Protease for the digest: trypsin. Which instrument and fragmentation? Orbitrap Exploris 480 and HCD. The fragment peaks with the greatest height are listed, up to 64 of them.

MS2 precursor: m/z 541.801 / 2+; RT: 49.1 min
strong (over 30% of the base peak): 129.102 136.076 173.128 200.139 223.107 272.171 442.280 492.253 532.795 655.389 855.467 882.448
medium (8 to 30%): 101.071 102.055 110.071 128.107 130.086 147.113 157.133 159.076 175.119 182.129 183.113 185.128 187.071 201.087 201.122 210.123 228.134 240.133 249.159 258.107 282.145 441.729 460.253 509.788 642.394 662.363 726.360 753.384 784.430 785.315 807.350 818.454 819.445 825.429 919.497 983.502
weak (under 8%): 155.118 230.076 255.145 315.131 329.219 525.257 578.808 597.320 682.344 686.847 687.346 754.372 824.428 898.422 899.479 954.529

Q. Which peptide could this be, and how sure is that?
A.
  QVAENVGIPR [0.99]

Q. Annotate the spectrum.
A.
101.071 → a1
102.055 → imm. E
175.119 → y1
200.139 → a2
210.123 → b2-18
228.134 → b2
255.145 → y2-17
272.171 → y2
282.145 → b3-17
315.131 → internal AEN
442.280 → y4
532.795 → precursor-18^2
655.389 → y6
784.430 → y7
855.467 → y8
954.529 → y9

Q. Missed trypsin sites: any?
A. There are none.

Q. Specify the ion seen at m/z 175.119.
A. The peak at m/z 175.119 is assigned to y1, which represents the last residue (R), charge 1+.

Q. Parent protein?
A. Formate--tetrahydrofolate ligase (fhs, A0A6N2U0T6, Bacteroides intestinalis), residues 18 to 27.